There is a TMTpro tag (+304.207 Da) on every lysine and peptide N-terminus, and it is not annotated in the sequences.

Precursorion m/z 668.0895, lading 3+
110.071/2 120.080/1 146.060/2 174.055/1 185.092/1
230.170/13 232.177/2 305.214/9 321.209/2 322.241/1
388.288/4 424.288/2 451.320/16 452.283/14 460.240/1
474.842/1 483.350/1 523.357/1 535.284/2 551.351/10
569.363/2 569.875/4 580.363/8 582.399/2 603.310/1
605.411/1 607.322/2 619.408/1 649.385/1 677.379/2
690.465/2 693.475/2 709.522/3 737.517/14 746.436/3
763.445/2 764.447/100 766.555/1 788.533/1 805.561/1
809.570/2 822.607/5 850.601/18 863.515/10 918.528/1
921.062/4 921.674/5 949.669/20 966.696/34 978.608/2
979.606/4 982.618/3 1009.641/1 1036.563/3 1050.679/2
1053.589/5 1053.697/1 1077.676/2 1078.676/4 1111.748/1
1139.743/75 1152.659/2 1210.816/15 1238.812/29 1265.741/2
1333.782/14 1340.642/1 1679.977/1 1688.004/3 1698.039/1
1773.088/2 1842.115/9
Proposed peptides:
  KLVW[+3.9949]VPSEK (fairly high, 90%)
Modifications: oxidation to kynurenine on W4
Elemental formula: C75[13C]21H159N15[15N]6O23
Theoretical neutral mass: 2001.2444 Da
Precursor mass error: +1.1 ppm
Bond coverage: 7 of 8
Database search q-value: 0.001
Protein's organism: Mus musculus
Neutral mass: 2001.247 Da
Order not fixed by the main ion series: P6-S7
Labelled peaks:
185.092  internal-PS
305.214  intact tag
451.320  y1
580.363  y2
649.385  y3-H2O
709.522  a1
737.517  b1
746.436  y4-H2O
764.447  y4
822.607  a2
850.601  b2
863.515  y5
921.674  a3
949.669  b3
1036.563  y6-NH3
1053.589  y6
1111.748  a4
1139.743  b4
1152.659  y7
1210.816  a5
1238.812  b5
1265.741  y8

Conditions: Biological source: Mus musculus. Sample details: strain: C57BL/6J; genotype: wild type; mixed in run: ages 6, 15, 24 and 30 months. The protease used was trypsin. For these measurements the instrument was Orbitrap Fusion Lumos.